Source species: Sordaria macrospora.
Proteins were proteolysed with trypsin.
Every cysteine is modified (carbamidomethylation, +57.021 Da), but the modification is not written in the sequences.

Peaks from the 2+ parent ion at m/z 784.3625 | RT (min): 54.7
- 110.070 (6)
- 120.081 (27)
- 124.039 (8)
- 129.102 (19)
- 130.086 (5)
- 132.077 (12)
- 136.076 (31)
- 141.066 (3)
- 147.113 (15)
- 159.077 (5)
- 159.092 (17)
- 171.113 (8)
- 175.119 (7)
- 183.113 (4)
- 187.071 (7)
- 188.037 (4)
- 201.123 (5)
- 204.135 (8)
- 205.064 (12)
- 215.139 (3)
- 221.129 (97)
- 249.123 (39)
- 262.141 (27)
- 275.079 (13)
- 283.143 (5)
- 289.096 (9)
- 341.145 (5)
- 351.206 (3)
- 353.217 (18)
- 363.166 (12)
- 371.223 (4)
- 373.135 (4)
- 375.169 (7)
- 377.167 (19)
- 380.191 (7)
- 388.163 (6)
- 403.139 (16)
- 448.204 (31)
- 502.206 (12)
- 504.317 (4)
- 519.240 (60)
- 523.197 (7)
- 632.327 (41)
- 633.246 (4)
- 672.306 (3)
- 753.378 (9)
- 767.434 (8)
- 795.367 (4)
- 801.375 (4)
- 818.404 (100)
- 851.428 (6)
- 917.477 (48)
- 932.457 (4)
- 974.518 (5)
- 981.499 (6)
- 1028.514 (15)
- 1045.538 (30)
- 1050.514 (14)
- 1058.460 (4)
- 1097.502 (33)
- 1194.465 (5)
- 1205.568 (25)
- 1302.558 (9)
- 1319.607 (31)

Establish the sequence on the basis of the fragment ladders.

The neutral mass calculated from the precursor m/z 784.3625 and charge 2+ is 1566.710 Da.

y-ion series, C-terminus onward, starting at 19.018 (water plus a proton):
y1 147.113: +128.095 = K
y2 262.141: +115.028 = D
y3 377.167: +115.026 = D
y4 448.204: +71.037 = A
y5 519.240: +71.036 = A
y6 632.327: +113.087 = L/I
y7 818.404: +186.077 = W
y8 917.477: +99.073 = V
y9 1045.538: +128.061 = Q
y10 1205.568: +160.030 = C(+57.02)
y11 1319.607: +114.039 = N
Delta mass, final y ion to intact peptide (MH+): 248.11 = tentatively F + T, order unknown

b series | from N-terminus | start H+ (1.007):
b2 249.123: +248.116 = tentatively F + T, order unknown
b3 363.166: +114.043 = N
b4 523.197: +160.031 = C(+57.02)

These steps get as far as [248.116 Da]NCQVWLAADDK, leaving the gaps open. Read L as L or I.

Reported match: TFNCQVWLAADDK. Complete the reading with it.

Gap 248.116 -> TF (248.116)
The whole peptide comes to 1566.714 Da, against 1566.710 measured.

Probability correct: 99%
Explained peaks:
ion	m/z
F immonium	120.081
y1-H2O	129.102
y1-NH3	130.086
y1	147.113
internal AD-CO	159.077
W immonium	159.092
internal AD	187.071
a2	221.129
b2	249.123
y2	262.141
internal NC	275.079
internal CQ	289.096
b3	363.166
internal AADD	373.135
y3	377.167
internal CQV	388.163
internal NCQ	403.139
y4	448.204
internal NCQV	502.206
y5	519.240
b4	523.197
y6	632.327
b5-H2O	633.246
y7-NH3	801.375
y7	818.404
y8	917.477
y9-NH3	1028.514
y9	1045.538
y10	1205.568
y11	1319.607